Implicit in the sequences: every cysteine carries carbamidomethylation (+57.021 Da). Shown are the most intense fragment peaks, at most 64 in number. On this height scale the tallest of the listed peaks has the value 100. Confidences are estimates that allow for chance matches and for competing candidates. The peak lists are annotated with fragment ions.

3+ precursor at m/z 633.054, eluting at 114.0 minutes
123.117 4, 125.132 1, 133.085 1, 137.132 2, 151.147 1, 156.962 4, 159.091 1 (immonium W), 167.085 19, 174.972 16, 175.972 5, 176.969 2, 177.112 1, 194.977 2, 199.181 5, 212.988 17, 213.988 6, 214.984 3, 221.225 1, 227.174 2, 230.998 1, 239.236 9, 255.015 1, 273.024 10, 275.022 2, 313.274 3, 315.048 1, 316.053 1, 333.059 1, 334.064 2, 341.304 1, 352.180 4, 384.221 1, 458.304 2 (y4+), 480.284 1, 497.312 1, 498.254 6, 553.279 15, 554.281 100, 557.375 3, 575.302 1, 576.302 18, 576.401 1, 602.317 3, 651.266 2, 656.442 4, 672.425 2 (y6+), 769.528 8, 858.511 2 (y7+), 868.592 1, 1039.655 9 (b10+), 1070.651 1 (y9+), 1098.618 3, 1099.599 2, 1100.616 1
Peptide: TAAFLIPLLVWITTLPK
Reliability: 90%
Formula: C95H153N19O21
Monoisotopic mass: 1896.1488 Da
Intensity explained: 5%
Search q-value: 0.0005
From protein: Probable ATP-dependent RNA helicase DDX23 (DDX23, Q9BUQ8)
Organism: Homo sapiens
Stretches of unproven order: T1-L8, L9-V10, I12-T13, T14-K17
Probable second peptide in the scan: LLGNVLVVVLAR, 2+, precursor 633.42. Ions: b2+ 227.174, y5+ 557.375, y6+ 656.442, y7+ 769.528, y8+ 868.592

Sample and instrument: Biological source: Homo sapiens. Proteins were subjected to digestion with trypsin. Instrument: Orbitrap Fusion Lumos; fragmentation: HCD.